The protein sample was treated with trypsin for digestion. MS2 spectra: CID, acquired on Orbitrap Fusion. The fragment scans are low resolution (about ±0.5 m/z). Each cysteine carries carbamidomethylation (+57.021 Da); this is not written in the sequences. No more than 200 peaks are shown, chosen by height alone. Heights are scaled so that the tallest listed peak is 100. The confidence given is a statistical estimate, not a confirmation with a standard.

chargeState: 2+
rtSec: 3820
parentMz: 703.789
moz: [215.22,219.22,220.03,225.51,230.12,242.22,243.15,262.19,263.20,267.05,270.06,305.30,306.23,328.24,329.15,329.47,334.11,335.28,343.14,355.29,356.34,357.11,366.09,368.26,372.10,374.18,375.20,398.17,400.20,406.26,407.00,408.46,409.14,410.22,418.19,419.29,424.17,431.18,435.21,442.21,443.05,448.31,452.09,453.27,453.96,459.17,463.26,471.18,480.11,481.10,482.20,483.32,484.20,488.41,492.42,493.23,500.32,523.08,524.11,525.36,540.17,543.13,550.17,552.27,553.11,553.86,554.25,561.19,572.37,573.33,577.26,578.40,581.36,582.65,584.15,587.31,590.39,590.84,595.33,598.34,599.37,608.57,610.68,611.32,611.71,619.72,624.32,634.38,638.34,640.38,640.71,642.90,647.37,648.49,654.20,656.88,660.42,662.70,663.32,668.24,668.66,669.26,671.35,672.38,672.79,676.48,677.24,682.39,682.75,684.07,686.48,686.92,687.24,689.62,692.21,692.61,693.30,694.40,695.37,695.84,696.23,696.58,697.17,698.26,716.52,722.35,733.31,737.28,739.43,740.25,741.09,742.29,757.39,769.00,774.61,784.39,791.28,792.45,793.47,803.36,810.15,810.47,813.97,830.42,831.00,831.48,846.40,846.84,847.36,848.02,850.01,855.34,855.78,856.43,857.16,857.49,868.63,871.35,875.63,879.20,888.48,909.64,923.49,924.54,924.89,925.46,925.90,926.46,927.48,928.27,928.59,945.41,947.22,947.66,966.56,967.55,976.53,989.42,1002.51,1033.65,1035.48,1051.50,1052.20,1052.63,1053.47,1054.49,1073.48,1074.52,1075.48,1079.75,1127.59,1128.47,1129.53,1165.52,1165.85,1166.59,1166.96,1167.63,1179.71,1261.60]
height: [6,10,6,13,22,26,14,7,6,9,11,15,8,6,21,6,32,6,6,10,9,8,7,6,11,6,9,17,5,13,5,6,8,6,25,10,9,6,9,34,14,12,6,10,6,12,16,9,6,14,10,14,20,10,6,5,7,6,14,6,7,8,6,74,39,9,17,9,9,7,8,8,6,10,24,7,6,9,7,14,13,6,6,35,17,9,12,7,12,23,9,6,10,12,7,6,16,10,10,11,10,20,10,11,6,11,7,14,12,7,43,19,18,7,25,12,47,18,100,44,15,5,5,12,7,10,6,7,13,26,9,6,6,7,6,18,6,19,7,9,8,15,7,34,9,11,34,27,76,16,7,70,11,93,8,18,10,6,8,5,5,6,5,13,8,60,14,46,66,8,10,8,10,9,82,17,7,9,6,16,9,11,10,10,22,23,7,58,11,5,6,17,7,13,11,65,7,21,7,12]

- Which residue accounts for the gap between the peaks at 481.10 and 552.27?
  Delta = 71.17; match: alanine (A) (residue mass 71.04).

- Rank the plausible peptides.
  {"ADM[Oxidation]FAYDDSIDK": "99%"}

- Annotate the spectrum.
  262.19 y2, 334.11 b3, 375.20 y3, 463.26 b4-18, 481.10 b4, 552.27 b5, 577.26 y5, 830.42 b7, 855.34 y7, 926.46 y8, 945.41 b8, 1073.48 y9

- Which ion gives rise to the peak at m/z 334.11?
  What appears at m/z 334.11 is b3, namely the first 3 residues (ADM), charge 1+.

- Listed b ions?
  b3, b4, b5, b7 and b8.

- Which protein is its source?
  phosphoglucomutase (alpha-D-glucose-1,6-bisphosphate-dependent) (AB1Y20_004914, A0AB34J0L0), residues 514 to 525.

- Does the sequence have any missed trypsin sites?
  No missed sites.